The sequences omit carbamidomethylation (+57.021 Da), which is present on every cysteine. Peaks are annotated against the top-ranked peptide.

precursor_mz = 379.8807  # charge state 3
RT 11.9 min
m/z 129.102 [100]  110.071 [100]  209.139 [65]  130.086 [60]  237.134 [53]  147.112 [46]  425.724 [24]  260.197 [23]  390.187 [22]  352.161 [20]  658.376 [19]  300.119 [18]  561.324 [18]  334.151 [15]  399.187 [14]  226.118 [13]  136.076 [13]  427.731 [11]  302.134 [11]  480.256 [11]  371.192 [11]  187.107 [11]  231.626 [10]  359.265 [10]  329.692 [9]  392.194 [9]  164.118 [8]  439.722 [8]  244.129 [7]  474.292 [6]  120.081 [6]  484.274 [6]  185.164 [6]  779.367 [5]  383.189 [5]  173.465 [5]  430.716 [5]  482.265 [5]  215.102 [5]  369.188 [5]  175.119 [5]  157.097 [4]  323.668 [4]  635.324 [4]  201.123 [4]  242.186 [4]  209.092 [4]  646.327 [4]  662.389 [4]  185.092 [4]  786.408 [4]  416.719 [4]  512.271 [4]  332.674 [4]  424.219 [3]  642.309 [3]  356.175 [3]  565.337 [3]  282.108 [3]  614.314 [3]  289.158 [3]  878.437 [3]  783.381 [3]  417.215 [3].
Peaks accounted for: y_1+ +K at 147.112, y_2+ +L at 260.197, y_3+ +V at 359.265, y_4+ +D at 474.292, y_5+ +S at 561.324, y_6+ +P at 658.376, y_6++ at 329.692, b_2+ +HV at 237.134, b_3+ +D at 352.161, b_4+ +K at 480.256, b_5++ +P at 289.158, b_6++ +S at 332.674, b_7+ +D at 779.367, b_7++ at 390.187, b_8+ +V at 878.437, b_8++ at 439.722, y_1-H2O+ at 129.102, y_1-NH3+ at 130.086, y_2-H2O+ at 242.186, b_3-H2O+ at 334.151, b_4-H2O++ at 231.626, b_6-H2O+ at 646.327, b_6-H2O++ at 323.668, b_8-H2O++ at 430.716, a_2+ at 209.139, internal PS-CO at 157.097, internal PS at 185.092, internal VD-CO at 187.107, internal VD at 215.102, internal DK at 244.129, internal PSD-H2O at 282.108, internal PSD at 300.119, internal SDV at 302.134, internal PSDV at 399.187, internal PSDVL at 512.271, Imm-H at 110.071
Peptide: HVDKPSDVLK (prob. 0.99)
Mods: none | Chemical formula: C50H84N14O16 | Monoisotopic mass: 1136.6190 Da | Error: +1.1 ppm | Bonds covered: 8 of 9 | Precursor neutral mass: 1136.620 Da | Stretches of unproven order: H1-V2

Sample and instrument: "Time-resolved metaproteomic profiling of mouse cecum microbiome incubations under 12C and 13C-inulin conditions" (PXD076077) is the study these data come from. Cecal microbial cells incubated anaerobically at 37 °C in 10-fold diluted Gifu medium with 4 g/l inulin or U-13C-inulin; proteins trypsin-digested; label-free DDA LC-MS/MS on Orbitrap Fusion. Cleavage enzyme: trypsin. Run on Orbitrap Fusion, fragmented with HCD.